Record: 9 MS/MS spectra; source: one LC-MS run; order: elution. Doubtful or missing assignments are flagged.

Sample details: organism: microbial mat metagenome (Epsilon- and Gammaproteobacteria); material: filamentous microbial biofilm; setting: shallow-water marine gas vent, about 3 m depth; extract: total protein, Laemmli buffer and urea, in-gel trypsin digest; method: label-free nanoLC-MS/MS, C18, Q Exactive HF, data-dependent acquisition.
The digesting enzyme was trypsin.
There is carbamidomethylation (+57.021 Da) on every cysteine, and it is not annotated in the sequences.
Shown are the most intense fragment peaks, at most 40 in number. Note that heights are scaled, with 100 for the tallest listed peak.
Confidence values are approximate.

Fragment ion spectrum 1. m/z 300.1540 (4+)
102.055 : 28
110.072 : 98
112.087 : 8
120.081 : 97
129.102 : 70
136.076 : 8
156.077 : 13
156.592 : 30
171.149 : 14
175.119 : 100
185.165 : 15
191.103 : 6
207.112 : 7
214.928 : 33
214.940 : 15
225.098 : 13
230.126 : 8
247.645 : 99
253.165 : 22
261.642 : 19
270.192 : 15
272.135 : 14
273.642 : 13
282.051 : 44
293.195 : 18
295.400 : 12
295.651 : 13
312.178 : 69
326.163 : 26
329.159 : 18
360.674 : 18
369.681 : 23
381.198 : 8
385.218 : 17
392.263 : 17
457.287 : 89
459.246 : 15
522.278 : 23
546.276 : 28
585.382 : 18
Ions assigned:
y1: 175.119
y2: 312.178
y2^2: 156.592
y3: 459.246
y3^2: 230.126
y4: 546.276
y4^2: 273.642
b2: 270.192
b3: 385.218
b4: 522.278
b4^2: 261.642
b5^2: 326.163
b6^2: 369.681
y5-H2O^2: 329.159
b2-NH3: 253.165
b6-H2O^2: 360.674
p-H2O^4: 295.400
internal RD: 272.135
imm E: 102.055
imm H: 110.072
imm R-NH3: 112.087
imm F: 120.081
p-H2O^4 13C: 295.651
Sequence: LRDHESFHR with an M+1 precursor, probability 99%
Mods: none
Formula: C51H77N19O15
Theoretical neutral mass: 1195.5847 Da

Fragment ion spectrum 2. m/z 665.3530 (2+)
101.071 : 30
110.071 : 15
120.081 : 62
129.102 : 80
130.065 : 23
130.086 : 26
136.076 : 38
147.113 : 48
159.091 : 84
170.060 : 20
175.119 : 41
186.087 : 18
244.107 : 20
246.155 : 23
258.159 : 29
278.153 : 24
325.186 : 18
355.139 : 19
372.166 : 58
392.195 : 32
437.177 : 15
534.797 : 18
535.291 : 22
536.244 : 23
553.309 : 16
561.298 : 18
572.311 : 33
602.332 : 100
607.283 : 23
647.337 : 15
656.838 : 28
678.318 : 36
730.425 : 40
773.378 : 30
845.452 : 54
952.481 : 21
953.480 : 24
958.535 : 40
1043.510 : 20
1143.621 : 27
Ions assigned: no assignments
Sequence: no confident match

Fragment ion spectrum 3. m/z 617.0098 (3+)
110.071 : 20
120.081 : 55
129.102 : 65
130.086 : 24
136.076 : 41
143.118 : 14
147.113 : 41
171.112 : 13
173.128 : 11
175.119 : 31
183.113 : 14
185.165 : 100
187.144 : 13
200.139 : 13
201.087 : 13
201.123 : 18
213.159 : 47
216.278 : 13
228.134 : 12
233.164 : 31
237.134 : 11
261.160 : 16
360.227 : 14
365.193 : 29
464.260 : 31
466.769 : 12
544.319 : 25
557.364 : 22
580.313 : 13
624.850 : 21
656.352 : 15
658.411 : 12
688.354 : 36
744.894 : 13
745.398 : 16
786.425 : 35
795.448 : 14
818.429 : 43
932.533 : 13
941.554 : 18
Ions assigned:
y1: 147.113
y8: 941.554
y10^2: 580.313
y12^2: 688.354
y13^2: 744.894
y14^2: 818.429
b2: 213.159
b3: 360.227
y1-H2O: 129.102
y1-NH3: 130.086
y12-CH4SO^2: 656.352
y14-CH4SO^2: 786.425
a2: 185.165
internal FL-CO: 233.164
internal FL: 261.160
imm F: 120.081
y13^2 13C: 745.398
Sequence: IVFLTDAM(ox)PNRGELKK with an M+1 precursor, probability 90%
Mods: oxidation on M8
Formula: C82H138N22O24S
Theoretical neutral mass: 1846.9975 Da

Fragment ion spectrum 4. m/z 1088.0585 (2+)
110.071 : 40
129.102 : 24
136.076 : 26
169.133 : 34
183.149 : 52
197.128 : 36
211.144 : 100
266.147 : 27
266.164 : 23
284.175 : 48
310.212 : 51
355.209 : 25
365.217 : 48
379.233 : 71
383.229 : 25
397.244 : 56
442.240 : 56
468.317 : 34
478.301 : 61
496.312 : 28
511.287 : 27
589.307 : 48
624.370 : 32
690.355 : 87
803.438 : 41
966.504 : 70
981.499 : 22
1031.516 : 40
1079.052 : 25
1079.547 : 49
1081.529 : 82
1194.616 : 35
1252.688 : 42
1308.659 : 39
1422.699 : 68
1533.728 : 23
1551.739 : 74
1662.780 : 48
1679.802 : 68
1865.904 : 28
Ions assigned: no assignments
Sequence: no reliable match

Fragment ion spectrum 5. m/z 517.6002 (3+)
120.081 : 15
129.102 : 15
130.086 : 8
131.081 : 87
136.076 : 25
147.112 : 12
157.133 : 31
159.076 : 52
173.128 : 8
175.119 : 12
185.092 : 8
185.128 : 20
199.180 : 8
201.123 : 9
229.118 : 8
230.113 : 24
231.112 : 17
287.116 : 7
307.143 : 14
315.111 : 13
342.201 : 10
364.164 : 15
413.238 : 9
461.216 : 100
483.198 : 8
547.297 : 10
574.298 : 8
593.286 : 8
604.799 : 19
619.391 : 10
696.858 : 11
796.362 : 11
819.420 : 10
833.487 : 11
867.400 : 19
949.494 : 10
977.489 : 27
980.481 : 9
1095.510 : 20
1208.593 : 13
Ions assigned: no assignments
Sequence: no reliable match

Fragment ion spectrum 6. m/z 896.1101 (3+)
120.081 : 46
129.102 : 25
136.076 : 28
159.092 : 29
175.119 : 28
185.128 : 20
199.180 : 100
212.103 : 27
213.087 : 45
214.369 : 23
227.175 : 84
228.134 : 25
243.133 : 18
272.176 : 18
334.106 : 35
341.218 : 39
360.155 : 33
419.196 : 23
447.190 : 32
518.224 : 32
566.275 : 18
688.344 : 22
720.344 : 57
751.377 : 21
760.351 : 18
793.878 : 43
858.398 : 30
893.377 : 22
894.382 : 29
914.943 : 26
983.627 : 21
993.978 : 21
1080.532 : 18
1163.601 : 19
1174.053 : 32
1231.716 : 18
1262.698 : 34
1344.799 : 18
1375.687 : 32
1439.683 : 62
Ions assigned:
y1: 175.119
y9: 1080.532
y12: 1439.683
y12^2: 720.344
y13^2: 793.878
y14^2: 858.398
y15^2: 914.943
y17^2: 993.978
b2: 227.175
b3: 341.218
a2: 199.180
internal AI: 185.128
internal NP: 212.103
internal PD: 213.087
internal LN: 228.134
internal IE: 243.133
internal PDF: 360.155
internal PDFS: 447.190
internal PDFSA: 518.224
imm F: 120.081
Sequence: LLNPDFSAIEFPDFSE(me)E(me)KTMATR, probability 15%; alternatively LLNPDFSAIEFPDFSEE(me)K(me)TMATR, probability 10%; alternatively LLNPDFSAIEFPDFSE(me)EK(me)TMATR, probability 10%
The doubt is over which residue is modified.

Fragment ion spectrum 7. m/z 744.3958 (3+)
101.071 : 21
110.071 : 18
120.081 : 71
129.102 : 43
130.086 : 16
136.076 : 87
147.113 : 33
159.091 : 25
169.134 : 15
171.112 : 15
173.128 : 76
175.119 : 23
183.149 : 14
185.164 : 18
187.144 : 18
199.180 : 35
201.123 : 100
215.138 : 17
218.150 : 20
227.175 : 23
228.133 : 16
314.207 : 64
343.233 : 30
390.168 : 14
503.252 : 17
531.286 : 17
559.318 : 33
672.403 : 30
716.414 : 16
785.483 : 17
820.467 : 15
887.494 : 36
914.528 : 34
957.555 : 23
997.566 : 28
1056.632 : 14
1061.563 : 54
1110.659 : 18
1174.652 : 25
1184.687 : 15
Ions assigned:
y1: 147.113
y3: 343.233
y6: 716.414
y8: 957.555
y9: 1056.632
y10: 1184.687
y1-H2O: 129.102
y1-NH3: 130.086
imm Q: 101.071
imm Y: 136.076
imm W: 159.091
Sequence: YN(deam)NQGWGLLQVLQNMKPVK, probability 55%; alternatively YNN(deam)QGWGLLQVLQNMKPVK, probability 15%; alternatively YNNQGWGLLQVLQNMKPVK with an M+1 precursor, probability 15%; alternatively YNNQ(deam)GWGLLQVLQNMKPVK, probability 5%

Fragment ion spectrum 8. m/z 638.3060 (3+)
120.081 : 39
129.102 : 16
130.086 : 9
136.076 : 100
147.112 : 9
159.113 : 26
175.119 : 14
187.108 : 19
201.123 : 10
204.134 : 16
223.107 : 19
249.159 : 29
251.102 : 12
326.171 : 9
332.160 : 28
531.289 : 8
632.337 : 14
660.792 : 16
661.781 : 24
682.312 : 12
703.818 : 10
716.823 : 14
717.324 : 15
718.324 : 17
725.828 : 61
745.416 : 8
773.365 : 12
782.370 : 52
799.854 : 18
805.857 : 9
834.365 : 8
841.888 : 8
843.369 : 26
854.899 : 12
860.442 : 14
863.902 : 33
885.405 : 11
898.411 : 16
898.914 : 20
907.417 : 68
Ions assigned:
y1: 147.112
y2: 204.134
y13^2: 682.312
y14^2: 725.828
y15^2: 782.370
y16^2: 863.902
y17^2: 907.417
b2: 187.108
y1-H2O: 129.102
y1-NH3: 130.086
y14-H2O^2: 716.823
y15-H2O^2: 773.365
y16-H2O^2: 854.899
y17-H2O^2: 898.411
b3-H2O: 332.160
a2: 159.113
internal IS: 201.123
internal SY-CO: 223.107
internal SY: 251.102
imm F: 120.081
imm Y: 136.076
y14-H2O^2 13C: 717.324
y17-H2O^2 13C: 898.914
Sequence: VSYISTGGGAFLEFLEGK with a calcium ion in place of two protons (+37.947 Da); the site is not settled, probability 40%

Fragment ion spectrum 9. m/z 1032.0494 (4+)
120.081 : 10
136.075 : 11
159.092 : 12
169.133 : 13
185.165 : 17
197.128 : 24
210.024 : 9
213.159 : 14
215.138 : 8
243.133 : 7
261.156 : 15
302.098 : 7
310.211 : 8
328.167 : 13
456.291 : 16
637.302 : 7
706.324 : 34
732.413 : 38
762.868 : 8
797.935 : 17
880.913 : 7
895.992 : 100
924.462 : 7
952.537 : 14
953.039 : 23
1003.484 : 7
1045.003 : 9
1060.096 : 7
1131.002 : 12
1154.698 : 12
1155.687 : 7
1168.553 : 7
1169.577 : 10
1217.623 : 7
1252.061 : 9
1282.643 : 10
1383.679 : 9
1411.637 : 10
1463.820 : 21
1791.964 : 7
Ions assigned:
y3: 261.156
y11: 1154.698
y14: 1463.820
y14^2: 732.413
y15^2: 797.935
y17^2: 895.992
y18^2: 952.537
b2: 213.159
b11: 1217.623
b18-NH3^2: 1045.003
a2: 185.165
internal PV-CO: 169.133
internal PV: 197.128
internal LT: 215.138
internal IE: 243.133
internal LPV: 310.211
internal PVM: 328.167
internal PVMPPD: 637.302
imm F: 120.081
imm W: 159.092
y18^2 13C: 953.039
Sequence: VIESFLNSGNRPEWMMLTILPVMPPDLRPLVSLDGGK with an M+3 precursor, probability 90%
Mods: none
Formula: C186H301N47O52S3
Theoretical neutral mass: 4121.1516 Da